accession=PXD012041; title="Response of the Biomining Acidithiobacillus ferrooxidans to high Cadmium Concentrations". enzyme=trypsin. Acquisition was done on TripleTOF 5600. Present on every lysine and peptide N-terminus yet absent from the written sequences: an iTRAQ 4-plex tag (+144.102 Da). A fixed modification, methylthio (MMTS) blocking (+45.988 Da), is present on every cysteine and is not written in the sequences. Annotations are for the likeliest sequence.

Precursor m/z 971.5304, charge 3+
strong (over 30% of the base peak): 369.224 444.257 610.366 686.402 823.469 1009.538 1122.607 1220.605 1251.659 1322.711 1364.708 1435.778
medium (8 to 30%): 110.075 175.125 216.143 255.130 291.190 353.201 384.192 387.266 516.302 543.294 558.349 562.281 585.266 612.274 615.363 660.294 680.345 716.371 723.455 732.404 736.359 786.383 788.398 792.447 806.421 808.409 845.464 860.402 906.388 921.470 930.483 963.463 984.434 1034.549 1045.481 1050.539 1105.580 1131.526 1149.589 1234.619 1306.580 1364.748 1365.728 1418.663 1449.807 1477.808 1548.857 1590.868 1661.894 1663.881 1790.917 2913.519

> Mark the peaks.
m/z 387.266: y3+
m/z 516.302: y4+
m/z 686.402: y6+
m/z 823.469: y7+
m/z 1009.538: y9+
m/z 1122.607: y10+
m/z 1251.659: y11+
m/z 1322.711: y12+
m/z 1435.778: y13+
m/z 1548.857: y14+
m/z 1663.881: y15+
m/z 216.143: b1+
m/z 444.257: b3+
m/z 1364.748: b9+
m/z 1477.808: b10+
m/z 1590.868: b11+
m/z 1661.894: b12+
m/z 1149.589: b18++
m/z 1105.580: y10-NH3+
m/z 1234.619: y11-NH3+
m/z 1449.807: a10+

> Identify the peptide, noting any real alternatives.
AVELEKYQDILAELGEHAVEVLR, near certain